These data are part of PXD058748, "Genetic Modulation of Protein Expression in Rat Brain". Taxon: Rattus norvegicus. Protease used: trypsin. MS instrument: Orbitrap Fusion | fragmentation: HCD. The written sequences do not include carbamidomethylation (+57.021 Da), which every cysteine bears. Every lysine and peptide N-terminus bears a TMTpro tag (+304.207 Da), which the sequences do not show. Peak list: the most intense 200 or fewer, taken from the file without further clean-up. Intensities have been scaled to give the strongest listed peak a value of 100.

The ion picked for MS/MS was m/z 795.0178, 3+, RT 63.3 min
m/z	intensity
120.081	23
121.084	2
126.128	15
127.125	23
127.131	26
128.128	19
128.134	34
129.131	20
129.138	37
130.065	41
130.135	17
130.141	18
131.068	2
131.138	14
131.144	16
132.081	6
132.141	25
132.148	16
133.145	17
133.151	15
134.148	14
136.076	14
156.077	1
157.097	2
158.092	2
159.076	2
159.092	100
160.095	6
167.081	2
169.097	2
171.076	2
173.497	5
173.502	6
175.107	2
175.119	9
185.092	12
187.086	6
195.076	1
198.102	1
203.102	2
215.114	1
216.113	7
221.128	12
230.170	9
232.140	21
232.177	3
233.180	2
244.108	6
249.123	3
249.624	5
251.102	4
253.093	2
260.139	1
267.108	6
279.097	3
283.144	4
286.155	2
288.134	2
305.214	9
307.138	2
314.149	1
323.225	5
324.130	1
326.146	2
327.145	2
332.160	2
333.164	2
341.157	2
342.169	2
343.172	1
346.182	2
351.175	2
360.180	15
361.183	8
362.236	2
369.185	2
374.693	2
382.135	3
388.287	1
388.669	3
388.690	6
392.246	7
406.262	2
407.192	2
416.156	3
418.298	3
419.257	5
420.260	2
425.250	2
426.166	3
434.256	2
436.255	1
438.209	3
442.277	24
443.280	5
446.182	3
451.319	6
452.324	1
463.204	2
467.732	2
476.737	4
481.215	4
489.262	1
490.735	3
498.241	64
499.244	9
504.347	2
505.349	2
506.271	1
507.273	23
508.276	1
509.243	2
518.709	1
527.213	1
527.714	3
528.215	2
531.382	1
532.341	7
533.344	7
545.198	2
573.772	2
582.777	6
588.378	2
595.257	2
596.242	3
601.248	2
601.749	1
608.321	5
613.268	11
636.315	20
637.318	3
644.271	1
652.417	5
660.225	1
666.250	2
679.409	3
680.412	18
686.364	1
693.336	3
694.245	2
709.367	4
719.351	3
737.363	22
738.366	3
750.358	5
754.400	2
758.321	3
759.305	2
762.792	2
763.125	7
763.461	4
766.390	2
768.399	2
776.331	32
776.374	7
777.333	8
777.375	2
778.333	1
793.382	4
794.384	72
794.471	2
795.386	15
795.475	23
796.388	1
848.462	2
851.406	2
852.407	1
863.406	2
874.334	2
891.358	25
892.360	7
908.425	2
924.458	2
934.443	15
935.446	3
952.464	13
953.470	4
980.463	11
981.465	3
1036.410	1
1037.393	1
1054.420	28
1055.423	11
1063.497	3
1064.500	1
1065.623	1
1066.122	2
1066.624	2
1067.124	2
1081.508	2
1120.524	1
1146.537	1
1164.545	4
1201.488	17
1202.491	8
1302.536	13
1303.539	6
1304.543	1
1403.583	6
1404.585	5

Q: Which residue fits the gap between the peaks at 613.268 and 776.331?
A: The residue matching the gap of 163.063 is tyrosine (Y), residue mass 163.063.

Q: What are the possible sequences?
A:
1. SDETGWTTFYDYDHEGR [very strong, 99%]

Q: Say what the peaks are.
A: 120.08 -> Imm-F, 121.08 -> Imm-F isotope, 126.13 -> tag reporter, 127.13 -> tag reporter, 127.13 -> tag reporter, 128.13 -> tag reporter, 128.13 -> tag reporter, 129.13 -> tag reporter, 129.14 -> tag reporter, 130.14 -> tag reporter, 130.14 -> tag reporter, 131.14 -> tag reporter, 131.14 -> tag reporter, 132.14 -> tag reporter, 132.15 -> tag reporter, 133.15 -> tag reporter, 133.15 -> tag reporter, 134.15 -> tag reporter, 136.08 -> Imm-Y, 158.09 -> y1-NH3, 159.08 -> int(TG), 159.09 -> Imm-W, 160.10 -> Imm-W isotope, 175.11 -> int(TT-CO), 175.12 -> y1, 185.09 -> int(TT-H2O), 203.10 -> int(TT), 215.11 -> y2-NH3, 216.11 -> int(GW-CO), 221.13 -> int(TF-CO), 232.14 -> y2, 244.11 -> int(GW), 249.12 -> int(TF), 249.62 -> y4++, 251.10 -> int(YD-CO), 253.09 -> int(DH), 260.14 -> int(WT-CO), 267.11 -> int(HE), 279.10 -> int(YD), 288.13 -> int(WT), 305.21 -> cleaved tag, 307.14 -> y5++, 324.13 -> int(HEG), 343.17 -> y3-H2O, 382.14 -> int(DHE), 388.67 -> y6++, 392.25 -> b1, 416.16 -> int(YDH), 426.17 -> int(FYD), 446.18 -> y7++, 481.22 -> y4-NH3, 489.26 -> b2-H2O, 498.24 -> y4, 499.24 -> y4 isotope, 507.27 -> b2, 508.28 -> b2 isotope, 518.71 -> y8-H2O++, 527.21 -> int(TFYD), 527.71 -> y8++, 528.22 -> y8++ isotope, 545.20 -> int(YDHE), 595.26 -> y5-H2O, 596.24 -> y5-NH3, 601.25 -> y9++, 601.75 -> y9++ isotope, 608.32 -> a3, 613.27 -> y5, 636.32 -> b3, 637.32 -> b3 isotope, 709.37 -> a4, 719.35 -> b4-H2O, 737.36 -> b4, 738.37 -> b4 isotope, 758.32 -> y6-H2O, 759.31 -> y6-NH3, 776.33 -> y6, 776.37 -> b5-H2O, 777.33 -> y6 isotope, 777.38 -> b5-H2O isotope, 778.33 -> y6 2nd isotope, 874.33 -> y7-NH3, 891.36 -> y7, 892.36 -> y7 isotope, 952.46 -> a6, 953.47 -> a6 isotope, 980.46 -> b6, 981.47 -> b6 isotope, 1036.41 -> y8-H2O, 1037.39 -> y8-NH3, 1054.42 -> y8, 1055.42 -> y8 isotope, 1063.50 -> b7-H2O, 1064.50 -> b7-H2O isotope, 1081.51 -> b7, 1164.55 -> b8-H2O, 1201.49 -> y9, 1202.49 -> y9 isotope, 1302.54 -> y10, 1303.54 -> y10 isotope, 1304.54 -> y10 2nd isotope, 1403.58 -> y11, 1404.59 -> y11 isotope

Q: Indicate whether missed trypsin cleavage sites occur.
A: Zero missed sites.

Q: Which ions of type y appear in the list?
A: y1, y2, y4, y5, y6, y7, y8, y9, y10 and y11.